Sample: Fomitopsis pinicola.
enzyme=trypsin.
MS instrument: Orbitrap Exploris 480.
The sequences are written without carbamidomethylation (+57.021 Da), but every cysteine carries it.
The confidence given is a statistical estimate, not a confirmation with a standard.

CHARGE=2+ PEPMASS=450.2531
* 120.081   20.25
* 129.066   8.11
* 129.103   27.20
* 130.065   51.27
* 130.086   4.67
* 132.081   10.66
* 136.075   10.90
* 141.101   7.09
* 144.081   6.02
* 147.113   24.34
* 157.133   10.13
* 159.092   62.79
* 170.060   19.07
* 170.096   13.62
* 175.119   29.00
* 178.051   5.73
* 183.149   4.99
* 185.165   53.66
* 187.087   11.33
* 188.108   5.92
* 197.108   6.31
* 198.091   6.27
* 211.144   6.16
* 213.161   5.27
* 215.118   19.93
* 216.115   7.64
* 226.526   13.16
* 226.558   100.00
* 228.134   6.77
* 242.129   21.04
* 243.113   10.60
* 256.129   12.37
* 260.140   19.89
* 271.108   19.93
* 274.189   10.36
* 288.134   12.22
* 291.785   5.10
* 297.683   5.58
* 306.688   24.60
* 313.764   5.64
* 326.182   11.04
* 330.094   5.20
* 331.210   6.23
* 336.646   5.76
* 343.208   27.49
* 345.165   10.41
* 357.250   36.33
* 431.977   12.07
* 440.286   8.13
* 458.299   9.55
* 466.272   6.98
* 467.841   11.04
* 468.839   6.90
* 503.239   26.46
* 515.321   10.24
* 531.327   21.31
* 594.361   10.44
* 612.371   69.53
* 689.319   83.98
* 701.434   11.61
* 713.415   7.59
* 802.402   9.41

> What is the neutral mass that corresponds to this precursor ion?
Subtract 1.00728 from the m/z and multiply the result by 2: 898.492 Da.

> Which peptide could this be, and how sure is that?
#1 WTPGTPLK (99%)

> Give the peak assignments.
129.103 -> y1-H2O, 130.086 -> y1-NH3, 147.113 -> y1, 159.092 -> immonium W, 256.129 -> int(TPG), 260.140 -> a2, 288.134 -> b2, 297.683 -> y6-H2O++, 306.688 -> y6++, 357.250 -> y3, 440.286 -> y4-H2O, 458.299 -> y4, 515.321 -> y5, 594.361 -> y6-H2O, 612.371 -> y6, 713.415 -> y7
Probable co-eluting peptide: VIWCPAR/2 at m/z 451.24, with 175.119 -> y1, 213.161 -> b2, 343.208 -> y3, 503.239 -> y4, 689.319 -> y5, 802.402 -> y6